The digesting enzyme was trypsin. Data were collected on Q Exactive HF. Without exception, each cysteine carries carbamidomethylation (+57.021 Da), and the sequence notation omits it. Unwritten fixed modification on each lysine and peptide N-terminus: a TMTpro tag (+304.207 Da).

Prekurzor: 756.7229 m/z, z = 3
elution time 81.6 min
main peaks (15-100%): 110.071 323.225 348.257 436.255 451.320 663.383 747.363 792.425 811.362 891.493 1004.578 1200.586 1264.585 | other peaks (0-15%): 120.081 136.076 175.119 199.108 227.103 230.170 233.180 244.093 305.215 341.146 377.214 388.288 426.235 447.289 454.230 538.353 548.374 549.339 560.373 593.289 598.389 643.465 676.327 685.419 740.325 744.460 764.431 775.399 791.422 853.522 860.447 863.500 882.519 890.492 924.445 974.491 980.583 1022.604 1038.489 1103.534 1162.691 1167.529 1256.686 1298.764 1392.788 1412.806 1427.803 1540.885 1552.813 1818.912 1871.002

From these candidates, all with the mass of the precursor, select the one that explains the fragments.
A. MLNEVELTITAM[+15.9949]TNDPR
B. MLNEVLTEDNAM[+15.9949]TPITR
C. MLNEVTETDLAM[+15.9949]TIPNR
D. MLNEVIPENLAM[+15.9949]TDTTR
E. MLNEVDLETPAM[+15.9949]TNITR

D.

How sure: 99%
Fragment ions: 175.119 -> y(1) | 199.108 -> int PE-CO | 227.103 -> int PE | 244.093 -> int NE | 305.215 -> whole tag | 341.146 -> int PEN | 377.214 -> y(3) | 436.255 -> b(1) | 454.230 -> int IPEN | 549.339 -> b(2) | 593.289 -> y(5) | 663.383 -> b(3) | 676.327 -> y(6)-CH4SO | 740.325 -> y(6) | 747.363 -> y(7)-CH4SO | 764.431 -> a(4) | 775.399 -> b(4)-NH3 | 792.425 -> b(4) | 811.362 -> y(7) | 860.447 -> y(8)-CH4SO | 863.500 -> a(5) | 891.493 -> b(5) | 924.445 -> y(8) | 974.491 -> y(9)-CH4SO | 1004.578 -> b(6) | 1038.489 -> y(9) | 1103.534 -> y(10)-CH4SO | 1167.529 -> y(10) | 1200.586 -> y(11)-CH4SO | 1264.585 -> y(11)